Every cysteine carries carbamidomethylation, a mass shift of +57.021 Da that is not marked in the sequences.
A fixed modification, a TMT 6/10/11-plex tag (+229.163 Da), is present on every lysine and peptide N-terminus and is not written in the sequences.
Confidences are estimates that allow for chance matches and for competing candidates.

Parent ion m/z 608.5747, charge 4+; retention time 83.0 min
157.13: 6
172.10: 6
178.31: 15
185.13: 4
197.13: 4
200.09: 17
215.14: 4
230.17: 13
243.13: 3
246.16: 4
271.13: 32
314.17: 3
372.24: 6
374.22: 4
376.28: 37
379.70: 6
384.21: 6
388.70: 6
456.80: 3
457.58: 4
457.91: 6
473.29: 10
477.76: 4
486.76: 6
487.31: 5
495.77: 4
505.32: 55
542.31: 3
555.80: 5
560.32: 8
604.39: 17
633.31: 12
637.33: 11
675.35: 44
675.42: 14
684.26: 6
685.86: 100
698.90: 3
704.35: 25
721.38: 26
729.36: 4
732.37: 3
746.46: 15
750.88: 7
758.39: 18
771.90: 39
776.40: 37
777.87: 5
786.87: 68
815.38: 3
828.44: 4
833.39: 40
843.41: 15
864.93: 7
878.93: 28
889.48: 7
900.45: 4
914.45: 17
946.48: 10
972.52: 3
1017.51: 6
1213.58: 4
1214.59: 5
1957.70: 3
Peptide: AATSDTLTAPYNDIAAVEK with a sodium ion in place of a proton (+21.982 Da) (unlocalised), probability 0.90
Ions assigned: 157.13 int IA-CO; 185.13 int IA; 197.13 int TL-H2O; 215.14 int TL; 230.17 intact tag; 372.24 b2; 376.28 y1; 473.29 b3; 487.31 y2-H2O; 505.32 y2; 542.31 b4-H2O; 555.80 y8 2+; 560.32 b4; 604.39 y3; 637.33 y9 2+; 675.35 b5; 675.42 y4; 685.86 y10 2+; 721.38 y11 2+; 746.46 y5; 758.39 b6-H2O; 771.90 y12 2+; 776.40 b6; 828.44 y13 2+; 889.48 b7; 972.52 b8-H2O

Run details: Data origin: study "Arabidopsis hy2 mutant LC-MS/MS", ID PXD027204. The sample was sourced from Arabidopsis thaliana. Experimental condition: strain: Col-4; material: seedlings; genotype: wild type; medium: half-strength Murashige and Skoog, 1% sucrose, agar; fraction: 5. Protease for the digest: trypsin. The instrument in this experiment was Orbitrap Fusion Lumos; ions were fragmented by HCD.